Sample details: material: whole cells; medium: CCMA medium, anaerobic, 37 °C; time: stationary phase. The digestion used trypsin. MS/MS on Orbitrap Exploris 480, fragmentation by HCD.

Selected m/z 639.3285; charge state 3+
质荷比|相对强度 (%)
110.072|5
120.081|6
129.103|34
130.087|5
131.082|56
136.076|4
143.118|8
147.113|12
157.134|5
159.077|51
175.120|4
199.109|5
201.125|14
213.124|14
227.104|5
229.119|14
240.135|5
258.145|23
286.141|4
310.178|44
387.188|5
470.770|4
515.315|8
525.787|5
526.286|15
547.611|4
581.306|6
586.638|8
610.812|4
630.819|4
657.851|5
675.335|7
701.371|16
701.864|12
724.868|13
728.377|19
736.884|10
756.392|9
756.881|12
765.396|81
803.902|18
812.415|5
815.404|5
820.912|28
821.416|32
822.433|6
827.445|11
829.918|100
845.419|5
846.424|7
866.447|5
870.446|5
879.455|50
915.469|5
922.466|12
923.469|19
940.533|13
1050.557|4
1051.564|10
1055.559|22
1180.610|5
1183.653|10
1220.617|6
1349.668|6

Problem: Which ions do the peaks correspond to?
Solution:
* 147.11 = y(1) +K
* 310.18 = y(2) +Y
* 581.31 = y(4) +RD
* 728.38 = y(5) +F
* 827.45 = y(6) +V
* 940.53 = y(7) +L
* 470.77 = y(7)^2
* 1055.56 = y(8) +D
* 1183.65 = y(9) +K
* 657.85 = y(10)^2 +M
* 701.37 = y(11)^2 +S
* 736.88 = y(12)^2 +A
* 765.40 = y(13)^2 +G
* 829.92 = y(14)^2 +E
* 879.46 = y(15)^2 +V
* 586.64 = y(15)^3
* 159.08 = b(2) +SA
* 258.15 = b(3) +V
* 387.19 = b(4) +E
* 803.90 = b(15)^2
* 129.10 = y(1)-18
* 130.09 = y(1)-17
* 756.39 = y(13)-18^2
* 756.88 = y(13)-17^2
* 820.91 = y(14)-18^2
* 870.45 = y(15)-18^2
* 240.14 = b(3)-18
* 131.08 = a(2)
* 201.13 = int(VE-28)
* 229.12 = int(VE)
* 286.14 = int(VEG)
* 120.08 = imm F
* 136.08 = imm Y
* 821.42 = y(14)-18^2 isotope

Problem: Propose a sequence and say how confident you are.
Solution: SAVEGASMKDLVFRDYK [very strong]